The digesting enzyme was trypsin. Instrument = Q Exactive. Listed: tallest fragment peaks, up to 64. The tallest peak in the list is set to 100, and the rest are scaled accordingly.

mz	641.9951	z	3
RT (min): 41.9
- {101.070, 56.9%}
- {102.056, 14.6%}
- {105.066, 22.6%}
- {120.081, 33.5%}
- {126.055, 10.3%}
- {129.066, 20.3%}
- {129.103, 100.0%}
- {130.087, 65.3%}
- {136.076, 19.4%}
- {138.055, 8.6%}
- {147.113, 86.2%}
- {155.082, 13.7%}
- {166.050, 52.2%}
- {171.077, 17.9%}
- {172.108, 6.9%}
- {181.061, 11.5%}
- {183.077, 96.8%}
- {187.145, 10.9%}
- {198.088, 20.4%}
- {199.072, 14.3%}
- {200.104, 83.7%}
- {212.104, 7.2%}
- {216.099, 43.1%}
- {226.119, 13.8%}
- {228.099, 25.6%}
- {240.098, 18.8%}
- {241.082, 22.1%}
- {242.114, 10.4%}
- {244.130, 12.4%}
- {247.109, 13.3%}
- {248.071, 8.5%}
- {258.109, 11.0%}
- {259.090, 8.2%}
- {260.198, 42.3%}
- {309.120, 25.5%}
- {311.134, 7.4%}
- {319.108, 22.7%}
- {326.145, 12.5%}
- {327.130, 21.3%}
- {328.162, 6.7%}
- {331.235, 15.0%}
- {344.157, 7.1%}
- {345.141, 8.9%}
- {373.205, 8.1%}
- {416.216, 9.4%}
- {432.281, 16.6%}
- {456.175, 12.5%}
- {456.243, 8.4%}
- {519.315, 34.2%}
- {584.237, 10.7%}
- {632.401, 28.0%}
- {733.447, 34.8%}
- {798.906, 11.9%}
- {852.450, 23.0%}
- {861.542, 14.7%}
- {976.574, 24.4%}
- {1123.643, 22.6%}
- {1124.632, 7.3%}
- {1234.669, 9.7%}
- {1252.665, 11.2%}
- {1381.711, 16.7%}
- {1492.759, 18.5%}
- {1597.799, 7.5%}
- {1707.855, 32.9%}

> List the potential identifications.
AQQSQEEFDKTLSTAIK 99%

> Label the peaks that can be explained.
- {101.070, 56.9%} imm Q
- {102.056, 14.6%} imm E
- {105.066, 22.6%} ?
- {120.081, 33.5%} imm F
- {126.055, 10.3%} ?
- {129.066, 20.3%} ?
- {129.103, 100.0%} y1-H2O
- {130.087, 65.3%} y1-NH3
- {136.076, 19.4%} ?
- {138.055, 8.6%} ?
- {147.113, 86.2%} y1
- {155.082, 13.7%} ?
- {166.050, 52.2%} ?
- {171.077, 17.9%} ?
- {172.108, 6.9%} a2
- {181.061, 11.5%} ?
- {183.077, 96.8%} b2-NH3
- {187.145, 10.9%} ?
- {198.088, 20.4%} int(QS-H2O)
- {199.072, 14.3%} ?
- {200.104, 83.7%} b2
- {212.104, 7.2%} ?
- {216.099, 43.1%} int(QS)
- {226.119, 13.8%} ?
- {228.099, 25.6%} ?
- {240.098, 18.8%} int(QE-H2O)
- {241.082, 22.1%} ?
- {242.114, 10.4%} ?
- {244.130, 12.4%} int(DK)
- {247.109, 13.3%} ?
- {248.071, 8.5%} ?
- {258.109, 11.0%} int(QE)
- {259.090, 8.2%} ?
- {260.198, 42.3%} y2
- {309.120, 25.5%} ?
- {311.134, 7.4%} b3-NH3
- {319.108, 22.7%} ?
- {326.145, 12.5%} int(QQS-H2O)
- {327.130, 21.3%} int(SQE-H2O)
- {328.162, 6.7%} b3
- {331.235, 15.0%} y3
- {344.157, 7.1%} int(QQS)
- {345.141, 8.9%} int(SQE)
- {373.205, 8.1%} ?
- {416.216, 9.4%} ?
- {432.281, 16.6%} y4
- {456.175, 12.5%} ?
- {456.243, 8.4%} ?
- {519.315, 34.2%} y5
- {584.237, 10.7%} ?
- {632.401, 28.0%} y6
- {733.447, 34.8%} y7
- {798.906, 11.9%} y14++
- {852.450, 23.0%} ?
- {861.542, 14.7%} y8
- {976.574, 24.4%} y9
- {1123.643, 22.6%} y10
- {1124.632, 7.3%} ?
- {1234.669, 9.7%} y11-H2O
- {1252.665, 11.2%} ?
- {1381.711, 16.7%} y12
- {1492.759, 18.5%} y13-NH3
- {1597.799, 7.5%} ?
- {1707.855, 32.9%} y15-NH3

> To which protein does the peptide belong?
Fructose-bisphosphate aldolase class 1 (fda, A0AA87NQC8, Treponema medium), residues 271 to 287.

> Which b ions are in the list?
b2 and b3.